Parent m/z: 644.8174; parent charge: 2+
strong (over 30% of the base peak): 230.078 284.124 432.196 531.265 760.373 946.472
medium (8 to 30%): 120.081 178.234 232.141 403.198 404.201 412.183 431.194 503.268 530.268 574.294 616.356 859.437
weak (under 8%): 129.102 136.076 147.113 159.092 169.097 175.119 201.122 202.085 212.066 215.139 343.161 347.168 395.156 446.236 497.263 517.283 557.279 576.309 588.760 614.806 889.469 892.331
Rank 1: DNLSVWQVDGR [0.99]
Chemical formula: C55H85N17O19
Calculated monoisotopic mass: 1287.6208 Da
Matched intensity: 45%
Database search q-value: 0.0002
Identified fragments:
| m/z | ion |
|---|---|
| 159.092 | immonium W |
| 175.119 | y1 |
| 201.122 | int LS |
| 202.085 | a2 |
| 212.066 | b2-H2O |
| 230.078 | b2 |
| 232.141 | y2 |
| 343.161 | b3 |
| 347.168 | y3 |
| 412.183 | b4-H2O |
| 446.236 | y4 |
| 574.294 | y5 |
| 760.373 | y6 |
| 859.437 | y7 |
| 946.472 | y8 |

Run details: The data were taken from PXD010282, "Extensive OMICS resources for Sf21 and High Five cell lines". Organisms in this study: Spodoptera frugiperda and Trichoplusia ni. Conditions of this sample: strain: High Five; material: cells; extract: tryptic peptides, high pH reversed-phase prefractionated; method: MaxQuant Andromeda peak list, HCD FTMS. Digested with trypsin. Where isotope peaks gave a fragment's charge, it was converted to its singly charged m/z.